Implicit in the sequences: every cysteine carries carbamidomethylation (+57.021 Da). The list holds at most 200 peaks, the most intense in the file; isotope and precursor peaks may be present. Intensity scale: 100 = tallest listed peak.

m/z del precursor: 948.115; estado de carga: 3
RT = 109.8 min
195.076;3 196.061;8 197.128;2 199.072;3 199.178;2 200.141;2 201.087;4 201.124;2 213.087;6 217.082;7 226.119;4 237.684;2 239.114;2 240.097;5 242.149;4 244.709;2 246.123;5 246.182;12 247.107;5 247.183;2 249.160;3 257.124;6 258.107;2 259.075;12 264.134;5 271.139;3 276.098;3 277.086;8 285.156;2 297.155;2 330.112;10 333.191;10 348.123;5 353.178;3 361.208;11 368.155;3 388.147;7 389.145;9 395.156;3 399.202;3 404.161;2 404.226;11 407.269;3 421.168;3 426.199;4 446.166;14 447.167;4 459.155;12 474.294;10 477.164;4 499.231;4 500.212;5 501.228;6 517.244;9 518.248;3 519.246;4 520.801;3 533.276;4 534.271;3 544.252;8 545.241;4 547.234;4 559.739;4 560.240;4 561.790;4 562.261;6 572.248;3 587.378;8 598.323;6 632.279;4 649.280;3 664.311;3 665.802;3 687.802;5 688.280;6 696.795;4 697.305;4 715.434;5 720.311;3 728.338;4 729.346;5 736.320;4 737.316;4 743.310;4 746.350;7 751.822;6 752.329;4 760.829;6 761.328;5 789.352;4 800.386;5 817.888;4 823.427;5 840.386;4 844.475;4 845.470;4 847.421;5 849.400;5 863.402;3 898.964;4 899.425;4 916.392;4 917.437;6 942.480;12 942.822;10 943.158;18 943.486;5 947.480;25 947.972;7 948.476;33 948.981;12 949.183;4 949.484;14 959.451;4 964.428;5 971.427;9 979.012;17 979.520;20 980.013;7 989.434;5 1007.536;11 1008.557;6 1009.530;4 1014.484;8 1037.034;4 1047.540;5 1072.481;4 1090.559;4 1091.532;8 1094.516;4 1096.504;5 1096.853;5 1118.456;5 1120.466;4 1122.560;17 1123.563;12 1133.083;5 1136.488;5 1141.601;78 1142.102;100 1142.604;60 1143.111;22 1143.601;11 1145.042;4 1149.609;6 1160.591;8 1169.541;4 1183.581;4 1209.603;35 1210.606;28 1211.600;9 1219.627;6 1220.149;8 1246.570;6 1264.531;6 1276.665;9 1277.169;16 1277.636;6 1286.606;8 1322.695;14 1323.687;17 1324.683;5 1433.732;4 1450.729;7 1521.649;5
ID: EM[+15.9949]AEIRDQM[+15.9949]QQQLSDYEQLLDVK
Estimated probability: 99%
Modified residues: oxidation on M2 and oxidation on M9 | Chemical formula: C118H192N32O45S2 | Calculated mass: 2841.3161 Da | Backbone bonds with an ion: 18 of 22 | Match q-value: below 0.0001 | Taxon: Mus musculus | Measured neutral mass: 2841.323 Da
What each peak is:
246.182  y2
361.208  y3
474.294  y4
587.378  y5
715.434  y6
844.475  y7
1007.536  y8
1122.560  y9
561.790  y9(2+)
1209.603  y10
1322.695  y11
1450.729  y12
1183.581  y19(2+)
277.086  b2
348.123  b3
477.164  b4
746.350  b6
989.434  b8
1136.488  b9
1264.531  b10
696.795  b11(2+)
760.829  b12(2+)
1433.732  y12-NH3
213.087  b2-CH4SO
259.075  b2-H2O
330.112  b3-H2O
459.155  b4-H2O
572.248  b5-H2O
728.338  b6-H2O
971.427  b8-H2O
1072.481  b9-CH4SO
1118.456  b9-H2O
559.739  b9-H2O(2+)
687.802  b11-H2O(2+)
688.280  b11-NH3(2+)
751.822  b12-H2O(2+)
404.161  int(QM[+15.9949]Q)
247.183  y2 iso1
560.240  b9-H2O(2+) iso1
752.329  b12-H2O(2+) iso1
761.328  b12(2+) iso1
1123.563  y9 iso1
1210.606  y10 iso1
1211.600  y10 iso2

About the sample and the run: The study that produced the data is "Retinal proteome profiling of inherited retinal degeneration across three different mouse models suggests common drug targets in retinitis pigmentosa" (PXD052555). Origin (species): Mus musculus. Sample conditions: material: retina; genotype: Pde6b rd10 homozygous; health: retinitis pigmentosa model; time: postnatal day 38; setting: dark rearing to postnatal day 28, then cyclic light rearing for 9 days; sex: female. The proteins underwent trypsin digestion. Acquisition: HCD on Q Exactive.